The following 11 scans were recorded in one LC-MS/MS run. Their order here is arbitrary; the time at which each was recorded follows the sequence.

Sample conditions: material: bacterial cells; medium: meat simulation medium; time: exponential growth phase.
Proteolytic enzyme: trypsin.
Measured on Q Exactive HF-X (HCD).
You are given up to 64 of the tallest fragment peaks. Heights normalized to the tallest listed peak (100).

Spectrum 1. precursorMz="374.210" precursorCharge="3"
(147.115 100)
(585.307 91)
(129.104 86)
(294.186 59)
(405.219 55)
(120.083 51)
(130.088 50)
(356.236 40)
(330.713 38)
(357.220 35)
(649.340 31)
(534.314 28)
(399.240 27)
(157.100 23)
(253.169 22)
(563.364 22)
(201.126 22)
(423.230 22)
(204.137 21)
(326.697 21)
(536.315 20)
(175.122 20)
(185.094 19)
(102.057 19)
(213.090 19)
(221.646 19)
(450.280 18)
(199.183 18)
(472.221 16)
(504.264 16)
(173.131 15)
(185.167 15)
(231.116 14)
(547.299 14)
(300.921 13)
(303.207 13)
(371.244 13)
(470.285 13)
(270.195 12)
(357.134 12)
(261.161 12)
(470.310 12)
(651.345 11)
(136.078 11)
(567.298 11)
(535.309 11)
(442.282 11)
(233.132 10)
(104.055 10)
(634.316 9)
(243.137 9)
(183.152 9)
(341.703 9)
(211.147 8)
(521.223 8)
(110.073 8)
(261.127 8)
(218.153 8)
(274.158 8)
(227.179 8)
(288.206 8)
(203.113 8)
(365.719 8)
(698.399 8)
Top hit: IREADLEFK
Confidence: very high
Annotated peaks:
- y1, 147.115
- b5, 585.307
- y1-H2O, 129.104
- y2, 294.186
- y3-H2O, 405.219
- imm(F), 120.083
- y1-NH3, 130.088
- b3, 399.240
- b2-NH3, 253.169
- y3, 423.230
- y4, 536.315
- imm(E), 102.057
- internal-READ, 472.221
- y8^2, 504.264
- a3, 371.244
- b2, 270.195
- y5, 651.345
- b5-H2O, 567.298
- y5-NH3, 634.316
- internal-LE, 243.137
- y3-H2O^2, 203.113
- b6, 698.399
Retention time: 39.0 min

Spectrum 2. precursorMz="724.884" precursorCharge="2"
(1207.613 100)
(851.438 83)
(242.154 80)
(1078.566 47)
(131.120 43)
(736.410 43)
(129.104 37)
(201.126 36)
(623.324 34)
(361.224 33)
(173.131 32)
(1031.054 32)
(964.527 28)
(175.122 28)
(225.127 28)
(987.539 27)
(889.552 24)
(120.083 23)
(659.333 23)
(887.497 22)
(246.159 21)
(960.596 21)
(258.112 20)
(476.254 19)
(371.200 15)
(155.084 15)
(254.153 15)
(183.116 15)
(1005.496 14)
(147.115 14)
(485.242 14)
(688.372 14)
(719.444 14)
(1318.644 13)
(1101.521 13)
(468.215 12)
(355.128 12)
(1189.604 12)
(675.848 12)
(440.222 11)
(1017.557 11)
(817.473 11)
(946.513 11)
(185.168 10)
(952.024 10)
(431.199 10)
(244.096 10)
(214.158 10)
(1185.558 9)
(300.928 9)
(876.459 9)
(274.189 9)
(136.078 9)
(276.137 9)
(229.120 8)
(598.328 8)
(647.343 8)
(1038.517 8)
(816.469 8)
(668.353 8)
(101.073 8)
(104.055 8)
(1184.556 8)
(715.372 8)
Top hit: IQENIDLFDSVR
Confidence: very high
Annotated peaks:
- y10, 1207.613
- y7, 851.438
- b2, 242.154
- y9, 1078.566
- y6, 736.410
- internal-ID-CO, 201.126
- y5, 623.324
- y3, 361.224
- y8, 964.527
- y1, 175.122
- b2-NH3, 225.127
- imm(F), 120.083
- y11-H2O^2, 659.333
- internal-QE, 258.112
- y4, 476.254
- b3, 371.200
- b4, 485.242
- y11-NH3, 1318.644
- b4-NH3, 468.215
- y10-H2O, 1189.604
- y8-H2O, 946.513
- internal-EN, 244.096
- a2, 214.158
- y2, 274.189
- internal-ID, 229.120
- b5, 598.328
- imm(Q), 101.073
Retention time: 53.9 min

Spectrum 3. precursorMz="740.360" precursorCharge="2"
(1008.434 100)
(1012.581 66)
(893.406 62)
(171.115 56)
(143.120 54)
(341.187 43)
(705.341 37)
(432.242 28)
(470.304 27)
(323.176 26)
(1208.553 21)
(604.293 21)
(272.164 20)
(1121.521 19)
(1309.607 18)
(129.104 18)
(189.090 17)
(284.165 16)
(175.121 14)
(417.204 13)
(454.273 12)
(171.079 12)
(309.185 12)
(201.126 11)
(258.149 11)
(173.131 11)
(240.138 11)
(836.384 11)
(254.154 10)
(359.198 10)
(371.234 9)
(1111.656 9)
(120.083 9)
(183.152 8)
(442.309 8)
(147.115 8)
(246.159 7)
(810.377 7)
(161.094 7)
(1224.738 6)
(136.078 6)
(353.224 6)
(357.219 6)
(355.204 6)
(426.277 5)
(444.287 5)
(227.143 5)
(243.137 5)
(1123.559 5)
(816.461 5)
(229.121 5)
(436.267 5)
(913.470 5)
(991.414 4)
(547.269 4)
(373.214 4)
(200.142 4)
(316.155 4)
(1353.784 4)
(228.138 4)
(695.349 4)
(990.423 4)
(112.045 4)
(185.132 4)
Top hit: AVTSIDGMTGDWAR
Confidence: very high
Annotated peaks:
- y9, 1008.434
- y8, 893.406
- b2, 171.115
- a2, 143.120
- b4-H2O, 341.187
- y6, 705.341
- y3, 432.242
- y11, 1208.553
- y5, 604.293
- b3, 272.164
- y10, 1121.521
- y12, 1309.607
- internal-TS, 189.090
- y1, 175.121
- internal-TSID, 417.204
- b5-H2O, 454.273
- internal-TS-H2O, 171.079
- internal-VT, 201.126
- internal-VT-CO, 173.131
- y7, 836.384
- b3-H2O, 254.154
- b4, 359.198
- y2, 246.159
- internal-TS-CO, 161.094
- internal-ID, 229.121
- y9-NH3, 991.414
- y4, 547.269
- internal-SID, 316.155
- y9-H2O, 990.423
Retention time: 49.1 min

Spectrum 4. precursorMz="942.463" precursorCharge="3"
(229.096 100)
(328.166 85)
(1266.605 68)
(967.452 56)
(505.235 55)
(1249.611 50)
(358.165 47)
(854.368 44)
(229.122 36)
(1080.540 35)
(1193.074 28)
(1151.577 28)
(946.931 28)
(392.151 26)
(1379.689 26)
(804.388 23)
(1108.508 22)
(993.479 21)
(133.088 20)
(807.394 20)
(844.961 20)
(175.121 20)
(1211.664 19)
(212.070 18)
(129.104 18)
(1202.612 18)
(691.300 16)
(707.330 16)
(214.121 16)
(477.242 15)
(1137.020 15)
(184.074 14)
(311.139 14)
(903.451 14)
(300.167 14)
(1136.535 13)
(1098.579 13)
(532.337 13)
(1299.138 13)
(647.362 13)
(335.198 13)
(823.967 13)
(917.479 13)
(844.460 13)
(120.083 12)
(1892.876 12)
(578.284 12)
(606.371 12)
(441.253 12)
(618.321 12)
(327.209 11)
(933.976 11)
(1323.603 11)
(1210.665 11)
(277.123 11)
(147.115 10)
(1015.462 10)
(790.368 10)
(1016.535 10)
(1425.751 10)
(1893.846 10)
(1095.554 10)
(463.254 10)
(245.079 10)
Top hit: NNVLLELHPGAGGTESQDWC[Carbamidomethyl]DMLLR
Confidence: very high
Annotated peaks:
- b2, 229.096
- b3, 328.166
- y22^2, 1249.611
- y21^2, 1193.074
- y17^2, 946.931
- y8, 1108.508
- y7, 993.479
- y6, 807.394
- y1, 175.121
- b2-NH3, 212.070
- b3-NH3, 311.139
- y20^2, 1136.535
- y4, 532.337
- y23^2, 1299.138
- y5, 647.362
- b4, 441.253
- internal-NVL, 327.209
- y10, 1323.603
- y18^2, 1015.462
- y6-NH3, 790.368
Retention time: 59.2 min

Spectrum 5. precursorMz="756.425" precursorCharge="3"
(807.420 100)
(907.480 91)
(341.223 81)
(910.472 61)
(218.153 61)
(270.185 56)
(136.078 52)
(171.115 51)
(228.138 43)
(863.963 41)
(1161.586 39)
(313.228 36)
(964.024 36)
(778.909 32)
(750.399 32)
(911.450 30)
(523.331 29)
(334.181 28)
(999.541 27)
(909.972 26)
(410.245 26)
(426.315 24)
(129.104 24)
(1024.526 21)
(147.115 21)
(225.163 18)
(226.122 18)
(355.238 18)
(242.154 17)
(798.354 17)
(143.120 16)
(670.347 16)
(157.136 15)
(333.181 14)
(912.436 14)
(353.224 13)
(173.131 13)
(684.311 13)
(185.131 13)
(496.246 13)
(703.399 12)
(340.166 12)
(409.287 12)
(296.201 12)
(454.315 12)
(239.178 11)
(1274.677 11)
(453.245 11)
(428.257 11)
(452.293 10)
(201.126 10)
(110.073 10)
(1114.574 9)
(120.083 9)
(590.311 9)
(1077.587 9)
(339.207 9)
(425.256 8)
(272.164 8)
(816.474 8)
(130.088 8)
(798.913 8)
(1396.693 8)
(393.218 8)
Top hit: IGVALSIGGPGAIHLLNGMYDAK
Confidence: very high
Annotated peaks:
- y16^2, 807.420
- y18^2, 907.480
- b4, 341.223
- y2, 218.153
- b3, 270.185
- imm(Y), 136.078
- b2, 171.115
- internal-LN, 228.138
- y17^2, 863.963
- y10, 1161.586
- a4, 313.228
- y19^2, 964.024
- y15^2, 778.909
- y14^2, 750.399
- y8, 911.450
- b6-H2O, 523.331
- y20^2, 999.541
- y1-H2O, 129.104
- y9, 1024.526
- y1, 147.115
- internal-PGA, 226.122
- internal-GAI, 242.154
- y7, 798.354
- a2, 143.120
- internal-AL-CO, 157.136
- y3, 333.181
- y6, 684.311
- internal-AL, 185.131
- y4, 496.246
- y11, 1274.677
- y2-NH3, 201.126
- imm(H), 110.073
- y22^2, 1077.587
- internal-PGAI, 339.207
- internal-ALS, 272.164
- y1-NH3, 130.088
- y16-NH3^2, 798.913
Retention time: 59.5 min

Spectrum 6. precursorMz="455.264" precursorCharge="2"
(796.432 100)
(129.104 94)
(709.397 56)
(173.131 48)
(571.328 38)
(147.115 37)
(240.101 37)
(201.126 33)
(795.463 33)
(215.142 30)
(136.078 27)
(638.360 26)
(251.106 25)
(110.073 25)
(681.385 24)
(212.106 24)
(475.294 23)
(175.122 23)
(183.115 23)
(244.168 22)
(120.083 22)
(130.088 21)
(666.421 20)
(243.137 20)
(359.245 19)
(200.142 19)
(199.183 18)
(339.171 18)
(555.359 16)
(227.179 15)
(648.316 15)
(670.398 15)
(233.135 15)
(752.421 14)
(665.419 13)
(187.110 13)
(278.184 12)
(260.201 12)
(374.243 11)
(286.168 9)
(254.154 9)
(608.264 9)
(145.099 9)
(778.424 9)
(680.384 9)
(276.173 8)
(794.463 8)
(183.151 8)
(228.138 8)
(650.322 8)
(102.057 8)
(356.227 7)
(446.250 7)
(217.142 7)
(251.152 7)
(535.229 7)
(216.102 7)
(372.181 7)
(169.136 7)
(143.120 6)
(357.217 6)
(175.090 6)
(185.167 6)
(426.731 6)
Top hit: ISAYTNLK
Confidence: very high
Annotated peaks:
- y7, 796.432
- y1-H2O, 129.104
- y6, 709.397
- a2, 173.131
- y1, 147.115
- b2, 201.126
- imm(Y), 136.078
- y5, 638.360
- y4, 475.294
- b2-H2O, 183.115
- a3, 244.168
- y1-NH3, 130.088
- y2, 260.201
- y3, 374.243
- b3-H2O, 254.154
- y7-H2O, 778.424
- b6, 650.322
- y3-NH3, 357.217
Retention time: 34.3 min

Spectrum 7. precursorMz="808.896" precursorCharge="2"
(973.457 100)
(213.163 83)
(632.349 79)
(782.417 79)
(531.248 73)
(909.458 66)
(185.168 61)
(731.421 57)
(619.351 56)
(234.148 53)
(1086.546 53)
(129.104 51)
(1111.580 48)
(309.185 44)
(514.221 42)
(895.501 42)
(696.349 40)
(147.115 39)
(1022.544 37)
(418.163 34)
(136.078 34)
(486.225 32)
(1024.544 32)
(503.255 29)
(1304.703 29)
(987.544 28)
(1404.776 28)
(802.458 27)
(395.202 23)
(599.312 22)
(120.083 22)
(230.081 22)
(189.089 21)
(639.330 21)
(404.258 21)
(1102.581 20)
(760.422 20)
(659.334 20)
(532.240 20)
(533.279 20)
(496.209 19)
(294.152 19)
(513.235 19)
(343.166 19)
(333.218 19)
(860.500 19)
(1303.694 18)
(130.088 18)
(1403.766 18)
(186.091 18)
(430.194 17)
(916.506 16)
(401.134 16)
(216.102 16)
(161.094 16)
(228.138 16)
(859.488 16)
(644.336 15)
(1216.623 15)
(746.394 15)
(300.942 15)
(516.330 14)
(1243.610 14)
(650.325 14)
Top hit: TSDNLIYNGPFTM[Oxidation]K
Confidence: very high
Annotated peaks:
- y8, 973.457
- y6-CH4SO, 632.349
- b5, 531.248
- y8-CH4SO, 909.458
- y9, 1086.546
- y1-H2O, 129.104
- b5-NH3, 514.221
- y6, 696.349
- y1, 147.115
- y9-CH4SO, 1022.544
- b4, 418.163
- imm(Y), 136.078
- a5, 503.255
- y3, 395.202
- imm(F), 120.083
- b2, 189.089
- y5, 639.330
- y2, 294.152
- b5-H2O, 513.235
- internal-DNL, 343.166
- y1-NH3, 130.088
- b4-NH3, 401.134
- a2, 161.094
- b6, 644.336
- y7-CH4SO, 746.394
Retention time: 49.1 min

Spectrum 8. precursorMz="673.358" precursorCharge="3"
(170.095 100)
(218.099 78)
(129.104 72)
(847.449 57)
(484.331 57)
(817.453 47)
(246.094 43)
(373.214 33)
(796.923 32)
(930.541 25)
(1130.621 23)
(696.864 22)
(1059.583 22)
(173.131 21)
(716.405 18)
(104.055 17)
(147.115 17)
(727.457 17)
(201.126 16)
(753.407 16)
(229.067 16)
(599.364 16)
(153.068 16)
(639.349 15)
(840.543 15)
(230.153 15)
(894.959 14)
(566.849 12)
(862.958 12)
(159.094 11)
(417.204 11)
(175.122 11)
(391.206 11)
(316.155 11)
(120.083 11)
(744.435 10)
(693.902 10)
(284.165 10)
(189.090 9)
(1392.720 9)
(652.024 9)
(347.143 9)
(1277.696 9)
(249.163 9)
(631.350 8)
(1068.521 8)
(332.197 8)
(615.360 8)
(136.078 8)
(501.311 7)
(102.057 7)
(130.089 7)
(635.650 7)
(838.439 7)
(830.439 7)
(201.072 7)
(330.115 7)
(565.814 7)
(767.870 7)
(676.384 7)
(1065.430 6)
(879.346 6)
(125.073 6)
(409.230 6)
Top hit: TKEM[Oxidation]DEEWLLKDPIVR
Confidence: very high
Annotated peaks:
- y4, 484.331
- imm(M), 104.055
- y6, 727.457
- y5, 599.364
- y7, 840.543
- b2, 230.153
- y14^2, 894.959
- y14-CH4SO^2, 862.958
- imm(W), 159.094
- y1, 175.122
- prec-CH4SO^3, 652.024
- imm(E), 102.057
- y13^2, 830.439
- b12^2, 767.870
- b8, 1065.430
- b7, 879.346
Retention time: 48.7 min

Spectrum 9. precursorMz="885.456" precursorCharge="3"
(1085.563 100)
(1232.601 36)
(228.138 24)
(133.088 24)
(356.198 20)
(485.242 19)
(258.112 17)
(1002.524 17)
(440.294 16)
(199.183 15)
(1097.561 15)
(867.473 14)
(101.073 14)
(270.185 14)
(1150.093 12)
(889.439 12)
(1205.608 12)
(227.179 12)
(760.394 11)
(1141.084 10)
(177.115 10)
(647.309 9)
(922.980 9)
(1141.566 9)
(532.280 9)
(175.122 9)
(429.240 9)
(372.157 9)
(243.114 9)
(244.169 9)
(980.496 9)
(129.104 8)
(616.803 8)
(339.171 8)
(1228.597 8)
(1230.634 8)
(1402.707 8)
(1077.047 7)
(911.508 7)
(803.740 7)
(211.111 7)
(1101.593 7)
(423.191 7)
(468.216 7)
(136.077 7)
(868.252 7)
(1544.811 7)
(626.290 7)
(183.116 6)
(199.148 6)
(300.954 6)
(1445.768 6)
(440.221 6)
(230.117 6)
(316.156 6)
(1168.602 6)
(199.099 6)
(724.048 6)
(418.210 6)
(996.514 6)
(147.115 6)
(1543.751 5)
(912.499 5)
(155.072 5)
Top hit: LNQEPLDNADVSKEVLEIDEVER
Confidence: very high
Annotated peaks:
- y19^2, 1085.563
- b2, 228.138
- b3, 356.198
- b4, 485.242
- internal-QE, 258.112
- y8, 1002.524
- imm(Q), 101.073
- y20^2, 1150.093
- y7, 889.439
- y21-NH3^2, 1205.608
- y6, 760.394
- y20-H2O^2, 1141.084
- y5, 647.309
- y16^2, 922.980
- y20-NH3^2, 1141.566
- y4, 532.280
- y1, 175.122
- internal-NQE, 372.157
- internal-NQ, 243.114
- y17^2, 980.496
- b3-NH3, 339.171
- y10, 1230.634
- y19-NH3^2, 1077.047
- b2-NH3, 211.111
- y9, 1101.593
- b4-NH3, 468.216
- internal-PLDNAD, 626.290
- y12, 1445.768
- internal-PLDN, 440.221
- internal-QE-CO, 230.117
Retention time: 53.5 min

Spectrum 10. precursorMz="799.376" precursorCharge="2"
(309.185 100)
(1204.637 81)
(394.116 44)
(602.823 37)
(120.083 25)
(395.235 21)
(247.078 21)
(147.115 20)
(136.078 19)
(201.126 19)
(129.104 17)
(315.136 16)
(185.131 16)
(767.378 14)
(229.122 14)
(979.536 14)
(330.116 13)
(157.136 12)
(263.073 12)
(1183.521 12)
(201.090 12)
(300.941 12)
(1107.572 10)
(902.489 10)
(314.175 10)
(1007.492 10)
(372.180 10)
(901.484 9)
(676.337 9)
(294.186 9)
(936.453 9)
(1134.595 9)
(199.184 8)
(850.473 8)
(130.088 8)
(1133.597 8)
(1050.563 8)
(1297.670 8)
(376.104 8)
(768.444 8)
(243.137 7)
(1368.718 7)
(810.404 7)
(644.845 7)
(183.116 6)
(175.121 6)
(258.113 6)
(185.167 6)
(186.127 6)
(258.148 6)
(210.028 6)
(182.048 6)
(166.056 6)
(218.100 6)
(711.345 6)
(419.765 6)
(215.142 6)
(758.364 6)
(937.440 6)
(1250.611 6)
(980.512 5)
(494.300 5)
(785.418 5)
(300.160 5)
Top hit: MDM[Oxidation]PGAEENLVTFK
Confidence: high
Next best: M[Oxidation]DMPGAEENLVTFK - very low
Same sequence; the site is what is uncertain.
Annotated peaks, taking the likeliest candidate:
- y11, 1204.637
- b3, 394.116
- y11^2, 602.823
- imm(F), 120.083
- y3, 395.235
- b2, 247.078
- y1, 147.115
- y1-H2O, 129.104
- prec-CH4SO^2, 767.378
- b3-CH4SO, 330.116
- y12^2, 676.337
- y2, 294.186
- y7, 850.473
- y1-NH3, 130.088
- y9, 1050.563
- b3-H2O, 376.104
- internal-GAE, 258.113
- y4, 494.300
Retention time: 47.2 min

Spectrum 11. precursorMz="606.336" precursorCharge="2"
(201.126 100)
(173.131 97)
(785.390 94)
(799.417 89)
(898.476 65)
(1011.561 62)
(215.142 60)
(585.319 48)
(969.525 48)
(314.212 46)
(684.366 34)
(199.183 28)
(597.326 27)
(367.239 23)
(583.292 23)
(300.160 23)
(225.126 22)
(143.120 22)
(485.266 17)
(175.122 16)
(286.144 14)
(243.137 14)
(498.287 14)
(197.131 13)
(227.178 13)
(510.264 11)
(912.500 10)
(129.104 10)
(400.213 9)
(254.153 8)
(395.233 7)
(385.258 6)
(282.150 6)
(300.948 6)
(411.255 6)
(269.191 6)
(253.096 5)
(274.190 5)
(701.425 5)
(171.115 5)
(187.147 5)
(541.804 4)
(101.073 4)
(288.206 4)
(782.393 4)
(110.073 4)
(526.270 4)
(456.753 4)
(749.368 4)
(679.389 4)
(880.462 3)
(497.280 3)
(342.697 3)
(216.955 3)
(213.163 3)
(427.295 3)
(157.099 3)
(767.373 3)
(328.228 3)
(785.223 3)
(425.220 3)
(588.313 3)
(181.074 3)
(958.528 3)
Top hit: ELGIDVSSHVR
Confidence: high
Annotated peaks:
- y7, 799.417
- a2, 215.142
- y5, 585.319
- y9, 969.525
- prec-H2O^2, 597.326
- b3, 300.160
- b2-H2O, 225.126
- y9^2, 485.266
- y1, 175.122
- internal-GID, 286.144
- b2, 243.137
- y4, 498.287
- b5-H2O, 510.264
- y8, 912.500
- y7^2, 400.213
- b4-H2O, 395.233
- b3-H2O, 282.150
- y3, 411.255
- y2, 274.190
- y10^2, 541.804
- y7-NH3, 782.393
- imm(H), 110.073
- y8^2, 456.753
- y6^2, 342.697
Retention time: 39.8 min